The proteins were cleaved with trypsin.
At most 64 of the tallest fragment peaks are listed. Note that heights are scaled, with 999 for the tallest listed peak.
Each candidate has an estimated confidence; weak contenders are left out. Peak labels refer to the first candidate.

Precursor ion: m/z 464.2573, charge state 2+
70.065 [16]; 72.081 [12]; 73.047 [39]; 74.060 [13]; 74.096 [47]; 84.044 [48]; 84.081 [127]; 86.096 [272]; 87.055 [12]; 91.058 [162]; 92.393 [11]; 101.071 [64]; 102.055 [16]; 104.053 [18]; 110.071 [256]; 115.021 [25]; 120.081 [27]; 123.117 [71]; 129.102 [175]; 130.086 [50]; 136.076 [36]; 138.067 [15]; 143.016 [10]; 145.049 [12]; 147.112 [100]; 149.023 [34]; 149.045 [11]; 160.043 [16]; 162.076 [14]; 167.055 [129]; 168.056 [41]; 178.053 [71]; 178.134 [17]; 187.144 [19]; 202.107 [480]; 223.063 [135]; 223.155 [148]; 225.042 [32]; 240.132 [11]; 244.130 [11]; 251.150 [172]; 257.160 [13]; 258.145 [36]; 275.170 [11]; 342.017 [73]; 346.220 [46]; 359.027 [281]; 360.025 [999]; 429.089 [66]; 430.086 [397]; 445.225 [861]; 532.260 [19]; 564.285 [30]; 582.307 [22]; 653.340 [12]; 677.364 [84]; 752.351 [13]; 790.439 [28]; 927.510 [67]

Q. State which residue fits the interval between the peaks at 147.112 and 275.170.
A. The distance between the peaks is 128.058, which fits the residue mass of glutamine (Q), 128.059.

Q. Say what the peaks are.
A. y1+ +K (147.112) | y2+ +Q (275.170) | y5+ +SMA (564.285) | y6+ +I (677.364) | y7+ +L (790.439) | b2+ +HL (251.150) | b5+ +ISM (582.307) | b6+ +A (653.340) | y1-H2O+ (129.102) | y1-NH3+ (130.086) | y2-H2O+ (257.160) | y2-NH3+ (258.145) | b3-H2O+ (346.220) | a2+ (223.155) | precursor+ (927.510) | Q-NH3 immonium (84.044) | K-NH3 immonium (84.081) | L/I immonium (86.096) | Q immonium (101.071) | M immonium (104.053) | H immonium (110.071)

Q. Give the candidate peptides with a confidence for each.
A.
  HLISMAQK [very high, 99%]